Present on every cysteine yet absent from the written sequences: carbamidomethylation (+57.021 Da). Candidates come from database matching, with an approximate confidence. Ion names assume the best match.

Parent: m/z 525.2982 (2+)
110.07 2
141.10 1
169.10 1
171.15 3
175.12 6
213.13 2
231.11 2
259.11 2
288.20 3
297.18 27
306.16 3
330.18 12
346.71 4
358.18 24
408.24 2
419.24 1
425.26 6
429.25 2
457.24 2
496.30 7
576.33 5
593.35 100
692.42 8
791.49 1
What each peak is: 110.07 is imm H; 141.10 is internal PA-CO; 169.10 is internal PA; 175.12 is y1; 231.11 is a2; 259.11 is b2; 288.20 is y2; 297.18 is y5(2+); 306.16 is internal PAH; 330.18 is a3; 346.71 is y6(2+); 358.18 is b3; 408.24 is y3-NH3; 419.24 is internal PAHL; 425.26 is y3; 429.25 is a4; 457.24 is b4; 496.30 is y4; 576.33 is y5-NH3; 593.35 is y5; 692.42 is y6; 791.49 is y7
Proposed peptide: (pyro)-QFVVPAHLR (confidence 0.99)
Modified residues: cyclisation to pyroglutamate on the N-terminus
Mass error: +0.0 ppm
Bonds covered: 7 of 8
From protein: CUB domain-containing protein 1 (CDCP1, Q9H5V8)
Organism: Homo sapiens

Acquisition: The sample material stems from Homo sapiens. The technique used to fragment the peptides was HCD.